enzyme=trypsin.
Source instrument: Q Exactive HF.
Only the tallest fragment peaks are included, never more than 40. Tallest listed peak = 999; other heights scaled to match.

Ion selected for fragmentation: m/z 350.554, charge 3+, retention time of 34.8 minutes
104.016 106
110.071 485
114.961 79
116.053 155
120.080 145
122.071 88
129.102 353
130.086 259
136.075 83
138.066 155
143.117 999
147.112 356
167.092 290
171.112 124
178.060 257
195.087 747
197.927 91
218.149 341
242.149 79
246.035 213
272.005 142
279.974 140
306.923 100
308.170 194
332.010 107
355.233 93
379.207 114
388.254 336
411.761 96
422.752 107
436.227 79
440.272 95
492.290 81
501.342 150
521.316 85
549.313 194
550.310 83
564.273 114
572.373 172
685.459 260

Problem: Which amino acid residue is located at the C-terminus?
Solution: Lysine, i.e. K.

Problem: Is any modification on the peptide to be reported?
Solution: Modifications to report: none.

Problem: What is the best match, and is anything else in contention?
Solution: GLGHLALGLAK
ID confidence: 0.99

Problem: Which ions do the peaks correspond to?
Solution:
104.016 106 none
110.071 485 imm(H)
114.961 79 none
116.053 155 none
120.080 145 none
122.071 88 none
129.102 353 y1-H2O
130.086 259 y1-NH3
136.075 83 none
138.066 155 none
143.117 999 a2
147.112 356 y1
167.092 290 int. GH-CO
171.112 124 b2
178.060 257 none
195.087 747 int. GH
197.927 91 none
218.149 341 y2
242.149 79 int. ALG
246.035 213 none
272.005 142 none
279.974 140 none
306.923 100 none
308.170 194 int. LGH
332.010 107 none
355.233 93 int. LALG
379.207 114 int. GHLA
388.254 336 y4
411.761 96 y8²⁺
422.752 107 none
436.227 79 none
440.272 95 y9²⁺
492.290 81 none
501.342 150 y5
521.316 85 a6
549.313 194 b6
550.310 83 none
564.273 114 none
572.373 172 y6
685.459 260 y7

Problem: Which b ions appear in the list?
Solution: b2 and b6.

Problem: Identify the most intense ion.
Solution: The peak at m/z 143.117 is the ion a2, which here means the first 2 residues (GL), charge 1+, minus CO.

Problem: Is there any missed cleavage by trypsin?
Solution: Missed cleavages: none.

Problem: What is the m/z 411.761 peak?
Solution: For m/z 411.761, the assignment is y8²⁺: the last 8 residues (HLALGLAK), charge 2+.